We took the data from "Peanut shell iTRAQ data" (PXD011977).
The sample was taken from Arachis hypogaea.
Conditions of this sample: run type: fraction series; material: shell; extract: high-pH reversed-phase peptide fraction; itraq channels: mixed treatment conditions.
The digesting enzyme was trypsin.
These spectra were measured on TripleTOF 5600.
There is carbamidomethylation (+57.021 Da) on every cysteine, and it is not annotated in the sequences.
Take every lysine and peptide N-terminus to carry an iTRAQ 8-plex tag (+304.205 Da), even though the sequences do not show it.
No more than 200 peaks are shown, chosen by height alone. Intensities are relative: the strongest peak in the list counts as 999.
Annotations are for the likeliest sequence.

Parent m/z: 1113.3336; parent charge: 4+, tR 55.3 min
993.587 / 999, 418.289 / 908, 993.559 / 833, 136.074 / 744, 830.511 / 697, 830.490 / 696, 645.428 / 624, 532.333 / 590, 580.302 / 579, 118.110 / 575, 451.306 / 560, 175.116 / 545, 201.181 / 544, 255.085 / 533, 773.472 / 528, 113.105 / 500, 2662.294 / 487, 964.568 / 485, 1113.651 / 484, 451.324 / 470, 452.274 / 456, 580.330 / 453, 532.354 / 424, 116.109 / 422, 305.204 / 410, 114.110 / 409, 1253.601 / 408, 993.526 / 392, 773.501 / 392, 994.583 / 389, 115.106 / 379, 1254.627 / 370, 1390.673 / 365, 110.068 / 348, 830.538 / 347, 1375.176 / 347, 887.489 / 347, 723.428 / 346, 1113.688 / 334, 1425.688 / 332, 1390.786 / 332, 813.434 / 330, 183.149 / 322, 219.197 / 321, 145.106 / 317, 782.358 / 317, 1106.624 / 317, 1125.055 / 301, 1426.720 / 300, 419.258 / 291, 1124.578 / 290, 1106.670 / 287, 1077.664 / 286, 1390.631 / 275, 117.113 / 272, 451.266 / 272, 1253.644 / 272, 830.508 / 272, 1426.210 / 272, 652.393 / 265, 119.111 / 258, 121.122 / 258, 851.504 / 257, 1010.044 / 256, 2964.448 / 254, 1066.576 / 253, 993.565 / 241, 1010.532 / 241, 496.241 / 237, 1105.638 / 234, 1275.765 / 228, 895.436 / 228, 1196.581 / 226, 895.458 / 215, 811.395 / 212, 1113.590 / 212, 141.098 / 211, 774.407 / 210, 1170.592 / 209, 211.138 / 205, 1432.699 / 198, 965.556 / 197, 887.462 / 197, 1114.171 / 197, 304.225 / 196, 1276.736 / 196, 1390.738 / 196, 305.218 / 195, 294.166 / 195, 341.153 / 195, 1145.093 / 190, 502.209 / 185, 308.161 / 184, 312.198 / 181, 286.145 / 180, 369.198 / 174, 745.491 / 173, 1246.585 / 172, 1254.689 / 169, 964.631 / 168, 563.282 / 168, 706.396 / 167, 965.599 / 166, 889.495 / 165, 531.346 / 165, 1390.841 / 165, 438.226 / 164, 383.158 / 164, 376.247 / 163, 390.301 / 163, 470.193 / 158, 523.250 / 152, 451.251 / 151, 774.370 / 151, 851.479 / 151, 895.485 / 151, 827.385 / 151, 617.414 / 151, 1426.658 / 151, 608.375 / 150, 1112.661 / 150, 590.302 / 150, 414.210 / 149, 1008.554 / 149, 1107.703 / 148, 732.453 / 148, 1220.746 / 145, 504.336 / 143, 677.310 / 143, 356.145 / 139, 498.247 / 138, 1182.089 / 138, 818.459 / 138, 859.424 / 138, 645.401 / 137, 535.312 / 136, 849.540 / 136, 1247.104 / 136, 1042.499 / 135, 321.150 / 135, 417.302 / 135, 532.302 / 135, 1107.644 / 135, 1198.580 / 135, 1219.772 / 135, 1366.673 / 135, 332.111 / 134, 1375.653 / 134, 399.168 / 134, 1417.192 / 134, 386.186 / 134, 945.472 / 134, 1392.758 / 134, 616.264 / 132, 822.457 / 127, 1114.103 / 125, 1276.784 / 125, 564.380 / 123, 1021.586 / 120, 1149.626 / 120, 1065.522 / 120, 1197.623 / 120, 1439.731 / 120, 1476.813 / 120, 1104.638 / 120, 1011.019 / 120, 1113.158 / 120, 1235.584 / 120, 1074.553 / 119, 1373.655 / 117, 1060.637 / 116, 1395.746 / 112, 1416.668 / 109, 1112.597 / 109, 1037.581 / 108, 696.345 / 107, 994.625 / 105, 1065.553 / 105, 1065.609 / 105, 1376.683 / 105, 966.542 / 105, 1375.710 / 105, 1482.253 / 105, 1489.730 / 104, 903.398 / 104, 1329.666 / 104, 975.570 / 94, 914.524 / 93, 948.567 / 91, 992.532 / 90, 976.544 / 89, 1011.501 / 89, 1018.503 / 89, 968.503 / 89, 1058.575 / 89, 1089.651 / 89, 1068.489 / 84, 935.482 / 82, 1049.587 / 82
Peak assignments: 418.289: b1, 136.074: Imm-Y, 645.428: b3, 532.333: b2, 580.302: y4, 118.110: reporter ion, 175.116: y1, 773.472: b4, 113.105: reporter ion, 2662.294: y23, 116.109: reporter ion, 114.110: reporter ion, 1253.601: y11, 115.106: reporter ion, 1390.673: y12, 110.068: Imm-H, 1375.176: y24²⁺, 1425.688: y25²⁺, 1390.786: b10, 782.358: y6, 1124.578: y19²⁺, 1106.670: b7, 117.113: reporter ion, 451.266: y3, 830.508: b5, 119.111: reporter ion, 121.122: reporter ion, 1010.044: y17²⁺, 1066.576: b26³⁺, 993.565: b6, 1196.581: y10, 895.458: y7, 1276.736: b9, 1390.738: b23-H2O²⁺, 1246.585: y21²⁺, 563.282: y4-NH3, 390.301: a1, 504.336: a2, 677.310: y5-H2O, 1182.089: y20²⁺, 321.150: y2-NH3, 1366.673: y24-NH3²⁺, 332.111: internal SDE, 1417.192: y25-NH3²⁺, 1235.584: y11-H2O, 1373.655: y12-NH3, 1416.668: y25-H2O²⁺, 1065.553: y9, 1482.253: y26²⁺, 1489.730: y13, 975.570: b6-H2O, 976.544: b6-NH3
Possible identities:
1. INLQGYILGNPLTSGLEDNDRIPYVHGMGLISDELYR (prob. 0.99)
Modified residues: only the fixed ones; Elemental formula: C191[13C]7H313N52[15N]O61S; Mass error: +2.4 ppm; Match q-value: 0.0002; Source protein: Serine carboxypeptidase-like (Ahy_A02g007121, A0A445EBI8); Taxon: Arachis hypogaea; Precursor neutral mass: 4449.305 Da; Order not shown by the fragments: L8-G9, G15-L16, N19-D20, R21-Y24, G29-L30, S32-D33, L35-Y36